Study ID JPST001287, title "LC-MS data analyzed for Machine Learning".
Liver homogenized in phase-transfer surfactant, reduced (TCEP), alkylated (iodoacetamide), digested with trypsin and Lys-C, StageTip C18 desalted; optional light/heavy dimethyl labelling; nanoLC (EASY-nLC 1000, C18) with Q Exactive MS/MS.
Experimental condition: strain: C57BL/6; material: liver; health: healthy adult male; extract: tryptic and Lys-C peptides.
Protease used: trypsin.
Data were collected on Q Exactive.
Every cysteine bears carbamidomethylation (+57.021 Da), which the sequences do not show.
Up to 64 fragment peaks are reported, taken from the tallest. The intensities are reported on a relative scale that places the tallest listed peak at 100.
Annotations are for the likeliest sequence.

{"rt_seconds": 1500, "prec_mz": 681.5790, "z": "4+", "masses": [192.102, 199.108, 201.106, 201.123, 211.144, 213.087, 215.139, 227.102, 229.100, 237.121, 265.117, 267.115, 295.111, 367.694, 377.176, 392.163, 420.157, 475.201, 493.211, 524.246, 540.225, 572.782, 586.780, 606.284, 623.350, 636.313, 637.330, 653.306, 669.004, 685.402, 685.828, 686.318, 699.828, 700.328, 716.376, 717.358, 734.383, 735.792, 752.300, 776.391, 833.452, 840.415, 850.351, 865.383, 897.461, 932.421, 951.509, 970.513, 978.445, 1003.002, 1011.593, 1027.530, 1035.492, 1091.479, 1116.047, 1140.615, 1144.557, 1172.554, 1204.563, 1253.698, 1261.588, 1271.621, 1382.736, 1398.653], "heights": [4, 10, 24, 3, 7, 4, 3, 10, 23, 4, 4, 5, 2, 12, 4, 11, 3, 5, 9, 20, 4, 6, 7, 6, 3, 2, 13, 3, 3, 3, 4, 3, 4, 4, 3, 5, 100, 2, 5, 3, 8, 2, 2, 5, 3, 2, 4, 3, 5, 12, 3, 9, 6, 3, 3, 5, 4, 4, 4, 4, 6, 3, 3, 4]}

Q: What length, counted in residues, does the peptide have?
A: 23 residues.

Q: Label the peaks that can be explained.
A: 199.108 internal TP; 201.106 a2; 211.144 internal PL; 213.087 internal PD; 227.102 internal PE; 229.100 b2; 237.121 internal YT-CO; 265.117 internal YT; 267.115 internal MY-CO; 295.111 internal MY; 367.694 y6++; 377.176 y3; 392.163 b3; 475.201 b4-H2O; 493.211 b4; 524.246 y4; 540.225 internal ICHE; 637.330 y5; 669.004 y17+++; 716.376 y6-H2O; 717.358 y6-NH3; 734.383 y6; 752.300 internal PDICHE; 833.452 y7; 840.415 y14++; 970.513 y8; 1003.002 y17++; 1027.530 y9; 1116.047 y19++; 1140.615 y10; 1253.698 y11; 1382.736 y12

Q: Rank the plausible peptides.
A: PMYTPEPDICHELLGHVPLFSDR
Assignment confidence: 99%

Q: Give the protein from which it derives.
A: Phenylalanine-4-hydroxylase (Pah, P16331), residues 275 to 297.

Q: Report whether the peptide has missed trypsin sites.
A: No, none.

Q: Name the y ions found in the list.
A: y3, y4, y5, y6, y7, y8, y9, y10, y11, y12, y14, y17 and y19.